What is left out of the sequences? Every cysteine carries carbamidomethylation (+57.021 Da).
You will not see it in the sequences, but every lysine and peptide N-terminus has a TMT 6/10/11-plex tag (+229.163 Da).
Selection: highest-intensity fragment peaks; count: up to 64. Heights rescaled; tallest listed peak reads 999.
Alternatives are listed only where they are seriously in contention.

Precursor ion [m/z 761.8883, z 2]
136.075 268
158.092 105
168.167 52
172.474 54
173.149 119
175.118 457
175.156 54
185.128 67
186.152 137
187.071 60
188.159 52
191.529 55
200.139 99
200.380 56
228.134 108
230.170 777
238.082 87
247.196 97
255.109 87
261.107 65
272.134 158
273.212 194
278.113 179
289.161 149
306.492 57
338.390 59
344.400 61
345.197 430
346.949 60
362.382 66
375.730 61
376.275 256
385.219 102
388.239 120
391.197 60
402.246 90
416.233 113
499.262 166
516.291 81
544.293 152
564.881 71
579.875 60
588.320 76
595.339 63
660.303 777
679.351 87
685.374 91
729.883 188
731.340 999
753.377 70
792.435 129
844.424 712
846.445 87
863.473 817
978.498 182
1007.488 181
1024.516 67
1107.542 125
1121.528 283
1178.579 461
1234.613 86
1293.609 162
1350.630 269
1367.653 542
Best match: DAEDALYNLNR 99%
Formula: C62[13C]4H104N17[15N]O23
Theoretical neutral mass: 1521.7626 Da
Precursor error: -0.4 ppm
Explained intensity: 71%
Backbone bonds with an ion: 10 of 10
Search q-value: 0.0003
Taxon: Mus musculus
Order not fixed by the main ion series: none
Labelled peaks:
136.075 268 Imm-Y
158.092 105 y1-NH3
168.167 52 unassigned
172.474 54 unassigned
173.149 119 unassigned
175.118 457 y1
175.156 54 unassigned
185.128 67 internal AL
186.152 137 unassigned
187.071 60 internal DA
188.159 52 unassigned
191.529 55 unassigned
200.139 99 internal NL-CO
200.380 56 unassigned
228.134 108 internal NL
230.170 777 intact tag
238.082 87 unassigned
247.196 97 unassigned
255.109 87 unassigned
261.107 65 unassigned
272.134 158 y2-NH3
273.212 194 unassigned
278.113 179 internal YN
289.161 149 y2
306.492 57 unassigned
338.390 59 unassigned
344.400 61 unassigned
345.197 430 b1
346.949 60 unassigned
362.382 66 unassigned
375.730 61 unassigned
376.275 256 unassigned
385.219 102 y3-NH3
388.239 120 a2
391.197 60 internal LYN
402.246 90 y3
416.233 113 b2
499.262 166 y4-NH3
516.291 81 y4
544.293 152 unassigned
564.881 71 unassigned
579.875 60 unassigned
588.320 76 unassigned
595.339 63 unassigned
660.303 777 b4
679.351 87 y5
685.374 91 unassigned
729.883 188 unassigned
731.340 999 b5
753.377 70 precursor-NH3²⁺
792.435 129 y6
844.424 712 b6
846.445 87 y7-NH3
863.473 817 y7
978.498 182 y8
1007.488 181 b7
1024.516 67 unassigned
1107.542 125 y9
1121.528 283 b8
1178.579 461 y10
1234.613 86 b9
1293.609 162 unassigned
1350.630 269 unassigned
1367.653 542 unassigned

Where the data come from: Organism of origin: Mus musculus. Sample conditions: strain: C57BL/6J; genotype: wild type. The enzyme used for digestion was trypsin. Spectra were acquired on Orbitrap Fusion Lumos.